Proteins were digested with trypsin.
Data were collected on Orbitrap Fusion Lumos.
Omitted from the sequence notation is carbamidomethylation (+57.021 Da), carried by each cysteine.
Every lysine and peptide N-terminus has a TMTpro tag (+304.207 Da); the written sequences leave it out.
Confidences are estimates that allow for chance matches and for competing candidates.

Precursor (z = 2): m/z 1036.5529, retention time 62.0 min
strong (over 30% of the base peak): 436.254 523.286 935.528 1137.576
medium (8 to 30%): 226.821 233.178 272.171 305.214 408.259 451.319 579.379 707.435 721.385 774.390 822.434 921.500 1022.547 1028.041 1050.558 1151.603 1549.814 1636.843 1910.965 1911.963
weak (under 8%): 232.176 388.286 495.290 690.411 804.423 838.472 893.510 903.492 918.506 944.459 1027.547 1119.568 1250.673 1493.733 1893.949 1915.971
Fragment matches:
451.32  y1 +K
579.38  y2 +Q
707.44  y3 +Q
838.47  y4 +M
935.53  y5 +P
1050.56  y6 +D
1151.60  y7 +T
1250.67  y8 +V
1549.81  y11 +PTT
1636.84  y12 +S
436.25  b1 +M
523.29  b2 +S
721.39  b4 +PT
822.43  b5 +T
921.50  b6 +V
1022.55  b7 +T
1137.58  b8 +D
1493.73  b11 +PMQ
690.41  y3-NH3
918.51  y5-NH3
804.42  b5-H2O
903.49  b6-H2O
1119.57  b8-H2O
408.26  a1
495.29  a2
893.51  a6
1027.55  p-H2O^2+
1028.04  p-NH3^2+
305.21  whole tag
Assignment: MSPTTVTDPMQQK, probability 0.99
Monoisotopic mass: 2071.0939 Da
Bond coverage: 11 of 12
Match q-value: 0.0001
Precursor neutral mass: 2071.091 Da
Residues the ladder does not order: P3-T4